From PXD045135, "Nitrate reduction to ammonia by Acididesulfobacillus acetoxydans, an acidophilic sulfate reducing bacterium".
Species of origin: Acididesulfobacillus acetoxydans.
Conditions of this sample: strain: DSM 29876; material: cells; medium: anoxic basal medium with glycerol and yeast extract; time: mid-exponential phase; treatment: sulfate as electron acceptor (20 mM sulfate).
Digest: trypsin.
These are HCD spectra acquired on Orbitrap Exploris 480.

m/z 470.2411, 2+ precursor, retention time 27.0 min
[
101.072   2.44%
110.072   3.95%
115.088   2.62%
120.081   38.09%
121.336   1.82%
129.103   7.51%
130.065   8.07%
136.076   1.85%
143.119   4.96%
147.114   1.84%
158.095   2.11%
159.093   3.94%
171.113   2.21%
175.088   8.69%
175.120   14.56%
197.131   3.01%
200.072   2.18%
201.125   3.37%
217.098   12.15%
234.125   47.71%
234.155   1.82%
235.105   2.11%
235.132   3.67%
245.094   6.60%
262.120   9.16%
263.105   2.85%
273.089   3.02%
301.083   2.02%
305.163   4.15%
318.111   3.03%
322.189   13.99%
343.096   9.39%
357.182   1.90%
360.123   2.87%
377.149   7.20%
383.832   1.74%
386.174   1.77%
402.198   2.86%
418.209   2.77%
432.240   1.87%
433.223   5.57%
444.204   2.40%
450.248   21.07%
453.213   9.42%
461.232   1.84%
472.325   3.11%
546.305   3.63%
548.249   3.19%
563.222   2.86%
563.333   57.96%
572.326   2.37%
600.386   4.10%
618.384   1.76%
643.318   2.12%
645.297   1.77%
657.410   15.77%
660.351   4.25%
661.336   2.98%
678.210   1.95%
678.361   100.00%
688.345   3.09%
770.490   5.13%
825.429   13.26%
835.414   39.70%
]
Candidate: NFDLQFR (0.99)
Mods: none
Chemical formula: C43H62N12O12
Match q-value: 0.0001
Source protein: 4Fe-4S ferredoxin, iron-sulphur binding, conserved site (DEACI_4128, A0A8S0Y4V7)
Residues: 8-14
Observed mass: 938.468 Da
Residues the ladder does not order: none
Fragment annotation: y1 +R 175.120; y2 +F 322.189; y3 +Q 450.248; y4 +L 563.333; y5 +D 678.361; y6 +F 825.429; b2 +NF 262.120; b3 +D 377.149; y1-NH3 158.095; y2-NH3 305.163; y3-H2O 432.240; y3-NH3 433.223; y4-NH3 546.305; y5-H2O 660.351; y5-NH3 661.336; b2-NH3 245.094; b3-NH3 360.123; a2 234.125; prec-H2O^2 461.232; int(FD) 263.105; int(DLQ) 357.182; immonium Q 101.072; immonium F 120.081
Likely interfering peptide: GLIGQIIAR, 2+, precursor 470.80. Ions: b2 171.113; y4 472.325; y5 600.386; y6 657.410; y7 770.490